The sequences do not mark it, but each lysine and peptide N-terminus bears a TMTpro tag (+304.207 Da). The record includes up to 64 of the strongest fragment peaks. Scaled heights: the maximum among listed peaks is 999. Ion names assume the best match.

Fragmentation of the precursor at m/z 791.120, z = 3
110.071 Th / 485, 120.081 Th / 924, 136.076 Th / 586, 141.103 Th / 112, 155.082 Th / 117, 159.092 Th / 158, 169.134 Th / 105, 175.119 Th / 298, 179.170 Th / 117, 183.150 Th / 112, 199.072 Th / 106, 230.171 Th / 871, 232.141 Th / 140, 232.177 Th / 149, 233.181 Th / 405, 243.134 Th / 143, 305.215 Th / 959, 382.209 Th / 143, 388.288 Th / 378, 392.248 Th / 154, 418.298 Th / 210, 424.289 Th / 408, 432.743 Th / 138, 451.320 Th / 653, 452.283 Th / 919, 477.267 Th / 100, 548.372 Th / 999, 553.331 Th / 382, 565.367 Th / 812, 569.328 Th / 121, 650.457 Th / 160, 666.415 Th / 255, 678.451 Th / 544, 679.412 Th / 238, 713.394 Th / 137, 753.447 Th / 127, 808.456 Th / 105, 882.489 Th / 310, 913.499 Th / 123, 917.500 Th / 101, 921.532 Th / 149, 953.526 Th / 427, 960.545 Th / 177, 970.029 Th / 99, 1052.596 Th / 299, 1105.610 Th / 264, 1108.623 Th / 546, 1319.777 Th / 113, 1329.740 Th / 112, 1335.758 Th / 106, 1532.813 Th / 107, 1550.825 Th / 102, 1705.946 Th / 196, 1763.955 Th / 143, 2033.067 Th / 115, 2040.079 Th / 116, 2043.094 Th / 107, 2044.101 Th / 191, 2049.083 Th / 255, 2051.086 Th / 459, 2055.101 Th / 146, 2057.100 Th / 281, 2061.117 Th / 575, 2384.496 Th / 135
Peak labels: {"y1+ +K": 451.320, "y2+ +P": 548.372, "y3+ +M": 679.412, "y4+ +E": 808.456, "y5+ +L": 921.532, "y8+ +LER": 1319.777, "y12+": 1705.946, "y14++ +TI": 960.545, "b1+ +F": 452.283, "b2+ +T": 553.331, "b3+ +I": 666.415, "b4+ +S": 753.447, "b5+ +E": 882.489, "b6+ +A": 953.526, "b7+ +V": 1052.596, "a1+": 424.289, "immonium F": 120.081, "cleaved tag": 305.215}
Best hit: FTISEAVLERLEMPK
Match probability: 99%
Monoisotopic mass: 2370.3478 Da
Cleavages seen: 12 of 14
Order not fixed by the main ion series: L8-R10

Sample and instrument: The biological material was derived from Homo sapiens. Recorded for this sample: strain: LNCaP; material: nuclear lysate. Enzyme: trypsin. The spectra come from Orbitrap Exploris 480, and fragmentation was by HCD.